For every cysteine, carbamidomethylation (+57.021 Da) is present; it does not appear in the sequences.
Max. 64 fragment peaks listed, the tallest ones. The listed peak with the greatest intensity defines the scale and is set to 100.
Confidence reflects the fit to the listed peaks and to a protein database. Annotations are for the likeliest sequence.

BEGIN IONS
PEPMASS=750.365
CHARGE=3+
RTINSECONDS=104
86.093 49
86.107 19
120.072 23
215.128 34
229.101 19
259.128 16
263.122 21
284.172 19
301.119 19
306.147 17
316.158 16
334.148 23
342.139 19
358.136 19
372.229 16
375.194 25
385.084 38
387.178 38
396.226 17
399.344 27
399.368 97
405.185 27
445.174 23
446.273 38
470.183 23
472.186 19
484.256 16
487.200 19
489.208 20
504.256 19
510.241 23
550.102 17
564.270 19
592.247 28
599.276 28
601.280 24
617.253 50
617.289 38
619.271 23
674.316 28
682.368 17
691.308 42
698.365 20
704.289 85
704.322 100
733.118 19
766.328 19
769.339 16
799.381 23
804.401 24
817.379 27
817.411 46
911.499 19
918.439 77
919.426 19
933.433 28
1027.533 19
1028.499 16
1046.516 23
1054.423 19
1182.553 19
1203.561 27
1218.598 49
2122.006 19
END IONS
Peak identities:
mz,ion
617.289,y_5
704.322,y_6
817.379,y_7
918.439,y_8
1203.561,y_11
334.148,b_2
592.247,b_5
691.308,b_6
804.401,b_7
933.433,b_8
1046.516,b_9
1218.598,b_11
259.128,y_2-NH3
387.178,y_3-H2O
599.276,y_5-H2O
799.381,y_7-H2O
1028.499,b_9-H2O
86.093,Imm-L/I
Peptide call: FWGSNVIEIGDLTISPDEEK - 99%
PTMs: none; Chemical formula: C101H153N23O35; Theoretical neutral mass: 2248.0899 Da; Bonds covered: 11 of 19; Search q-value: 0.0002; Neutral mass: 2248.073 Da; Order taken from the database: F1-W2, G3-N5, G10-D11, P16-K20

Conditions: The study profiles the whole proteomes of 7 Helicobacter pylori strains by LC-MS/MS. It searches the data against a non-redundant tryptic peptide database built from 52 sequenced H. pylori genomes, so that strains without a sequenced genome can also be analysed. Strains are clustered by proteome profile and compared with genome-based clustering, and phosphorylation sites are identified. The sample: organism: Helicobacter pylori. Enzyme used for proteolysis: trypsin.